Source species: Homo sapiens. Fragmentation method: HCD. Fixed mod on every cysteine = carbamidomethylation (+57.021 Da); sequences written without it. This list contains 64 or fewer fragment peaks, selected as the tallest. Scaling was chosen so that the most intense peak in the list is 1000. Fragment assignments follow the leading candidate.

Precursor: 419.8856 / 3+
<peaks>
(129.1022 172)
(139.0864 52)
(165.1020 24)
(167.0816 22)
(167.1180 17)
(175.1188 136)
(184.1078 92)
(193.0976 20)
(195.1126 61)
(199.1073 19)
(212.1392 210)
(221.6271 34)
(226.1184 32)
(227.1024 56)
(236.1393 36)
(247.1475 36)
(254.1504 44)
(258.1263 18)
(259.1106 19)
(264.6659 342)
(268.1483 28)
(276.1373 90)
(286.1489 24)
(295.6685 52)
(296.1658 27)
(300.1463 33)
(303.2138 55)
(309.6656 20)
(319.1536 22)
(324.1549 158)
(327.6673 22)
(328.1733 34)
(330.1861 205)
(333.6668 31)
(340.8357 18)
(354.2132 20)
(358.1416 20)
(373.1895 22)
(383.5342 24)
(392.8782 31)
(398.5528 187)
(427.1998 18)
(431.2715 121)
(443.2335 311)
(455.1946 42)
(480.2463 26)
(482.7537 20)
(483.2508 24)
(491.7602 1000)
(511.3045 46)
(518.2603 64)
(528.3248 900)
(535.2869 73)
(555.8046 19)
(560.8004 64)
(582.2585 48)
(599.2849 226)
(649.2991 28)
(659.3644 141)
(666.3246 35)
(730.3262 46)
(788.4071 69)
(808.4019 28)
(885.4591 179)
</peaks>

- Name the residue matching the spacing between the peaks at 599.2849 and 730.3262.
  The gap equals 131.0413 and corresponds to methionine (M), which has a residue mass of 131.0405.

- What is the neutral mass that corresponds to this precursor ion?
  The calculation (m/z − 1.00728) × 3 returns 1256.635 Da.

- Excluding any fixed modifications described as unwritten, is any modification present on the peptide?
  Yes, it carries oxidation on M1.

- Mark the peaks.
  {"internal-PP-CO": 167.12, "y1": 175.12, "internal-PP": 195.11, "internal-PE-CO": 199.11, "b2-CH4SO": 212.14, "internal-PQ": 226.12, "internal-PE": 227.10, "b2-H2O": 258.13, "b2-NH3": 259.11, "y4++": 264.67, "b2": 276.14, "b5++": 300.15, "y2": 303.21, "internal-PPE": 324.15, "y8+++": 328.17, "y5++": 330.19, "internal-PQK": 354.21, "internal-PEM": 358.14, "b3": 373.19, "parent-CH4SO+++": 398.55, "y3": 431.27, "y7++": 443.23, "internal-PPEM": 455.19, "y8-H2O++": 482.75, "y8-NH3++": 483.25, "y8++": 491.76, "y4": 528.32, "b5-CH4SO": 535.29, "y9++": 555.80, "b5-NH3": 582.26, "b5": 599.28, "y5": 659.36, "b6-CH4SO": 666.32, "b6": 730.33, "y6": 788.41, "y7": 885.46}

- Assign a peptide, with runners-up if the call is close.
  M[Oxidation]KPPEMPQKR - 0.99